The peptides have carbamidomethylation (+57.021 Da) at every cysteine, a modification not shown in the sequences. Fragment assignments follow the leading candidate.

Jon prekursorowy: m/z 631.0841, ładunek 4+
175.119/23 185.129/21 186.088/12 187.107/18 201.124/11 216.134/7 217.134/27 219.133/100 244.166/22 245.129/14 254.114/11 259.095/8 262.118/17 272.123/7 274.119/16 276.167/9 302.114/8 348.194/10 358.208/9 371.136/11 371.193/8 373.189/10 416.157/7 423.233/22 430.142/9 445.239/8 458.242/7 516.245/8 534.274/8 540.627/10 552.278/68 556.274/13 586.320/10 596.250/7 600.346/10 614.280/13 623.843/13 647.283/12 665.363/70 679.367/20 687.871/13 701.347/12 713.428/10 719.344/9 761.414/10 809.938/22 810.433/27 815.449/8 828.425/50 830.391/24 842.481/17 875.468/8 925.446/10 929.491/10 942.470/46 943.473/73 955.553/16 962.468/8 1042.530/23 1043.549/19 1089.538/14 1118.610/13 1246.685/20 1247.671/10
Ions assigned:
- 244.166: y2+ +PK
- 358.208: y3+ +N
- 600.346: y5+ +NK
- 713.428: y6+ +I
- 842.481: y7+ +E
- 955.553: y8+ +L
- 1118.610: y9+ +Y
- 1246.685: y11+ +GA
- 623.843: y11++
- 687.871: y12++ +Q
- 761.414: y13++ +F
- 809.938: y14++ +P
- 185.129: b2+ +AL
- 348.194: b3+ +Y
- 445.239: b4+ +P
- 586.320: y10-H2O++
- 679.367: y12-NH3++
- 254.114: int PSS-H2O
- 272.123: int PSS
- 371.193: int PSSV
- 373.189: int QPF
- 556.274: int PSSVGQ
- 810.433: y14++ isotope
Shortlist:
1. ALYPSSVGQPFQGAYLEINKNPK: very high
Intensity explained: 28%
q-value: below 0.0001
Observed mass: 2520.307 Da
Order not fixed by the main ion series: A1-L2, S5-Q9, G13-A14, N19-K20, P22-K23

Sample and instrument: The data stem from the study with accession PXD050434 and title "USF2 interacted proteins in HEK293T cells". The sample was taken from Homo sapiens. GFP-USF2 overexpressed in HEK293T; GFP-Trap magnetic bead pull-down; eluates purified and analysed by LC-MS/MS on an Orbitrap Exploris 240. Sample details: strain: HEK293T; material: cells; genotype: overexpression of GFP-USF2; treatment: GFP-Trap pull-down (bait GFP-USF2); extract: GFP-Trap eluate. The protein sample was treated with trypsin for digestion. Fragmentation was carried out by HCD, with Orbitrap Exploris 240 as the instrument.